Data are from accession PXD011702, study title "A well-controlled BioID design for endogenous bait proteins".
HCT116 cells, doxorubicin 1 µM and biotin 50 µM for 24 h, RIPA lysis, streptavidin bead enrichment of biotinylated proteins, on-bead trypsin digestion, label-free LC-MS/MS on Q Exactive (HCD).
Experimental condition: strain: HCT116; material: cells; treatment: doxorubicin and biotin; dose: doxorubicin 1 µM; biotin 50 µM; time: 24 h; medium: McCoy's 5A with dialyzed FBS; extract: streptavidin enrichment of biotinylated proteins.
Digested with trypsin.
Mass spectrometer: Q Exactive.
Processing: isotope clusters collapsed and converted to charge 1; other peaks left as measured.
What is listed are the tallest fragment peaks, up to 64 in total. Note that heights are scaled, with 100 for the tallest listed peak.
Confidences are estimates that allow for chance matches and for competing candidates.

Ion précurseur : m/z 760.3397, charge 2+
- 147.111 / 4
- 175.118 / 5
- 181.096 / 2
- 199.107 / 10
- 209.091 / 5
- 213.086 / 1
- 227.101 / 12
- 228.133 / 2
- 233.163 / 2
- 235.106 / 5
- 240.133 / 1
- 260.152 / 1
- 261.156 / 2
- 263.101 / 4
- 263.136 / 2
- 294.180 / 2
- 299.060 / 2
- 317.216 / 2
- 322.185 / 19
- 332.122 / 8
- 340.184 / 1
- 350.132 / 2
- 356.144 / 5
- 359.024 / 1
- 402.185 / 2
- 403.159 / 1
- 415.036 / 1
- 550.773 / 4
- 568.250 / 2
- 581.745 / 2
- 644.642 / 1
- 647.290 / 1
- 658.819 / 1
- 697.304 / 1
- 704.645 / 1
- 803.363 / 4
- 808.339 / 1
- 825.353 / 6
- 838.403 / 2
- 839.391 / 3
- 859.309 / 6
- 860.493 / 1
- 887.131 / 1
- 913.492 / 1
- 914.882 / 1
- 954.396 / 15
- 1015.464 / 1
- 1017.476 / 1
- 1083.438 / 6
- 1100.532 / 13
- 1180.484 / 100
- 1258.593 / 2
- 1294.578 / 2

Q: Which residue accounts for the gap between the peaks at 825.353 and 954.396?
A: A difference of 129.043 is observed; it matches glutamate (E), residue mass 129.043.

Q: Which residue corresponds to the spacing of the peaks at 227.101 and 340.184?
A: The separation is 113.083, consistent with leucine or isoleucine (L/I) at residue mass 113.084.

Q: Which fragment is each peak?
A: y1 +R (175.118); y2 +F (322.185); y4 +MD (568.250); y6 +QE (825.353); y7 +E (954.396); y8 +E (1083.438); y9 +P (1180.484); y10++ +I (647.290); b2 +EP (227.101); b3 +I (340.184); y9-H2O++ (581.745); b2-H2O (209.091); a2 (199.107); int. DF-CO (235.106); int. DF (263.101); int. PEE (356.144)

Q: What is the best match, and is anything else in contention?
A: EPIPEEQEMDFR
Probability: 0.99

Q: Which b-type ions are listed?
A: b2 and b3.

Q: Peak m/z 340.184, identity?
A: The m/z 340.184 peak is b3, meaning the first 3 residues (EPI), charge 1+.

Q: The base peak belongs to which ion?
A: m/z 1180.484, ion y9, the last 9 residues (PEEQEMDFR), charge 1+.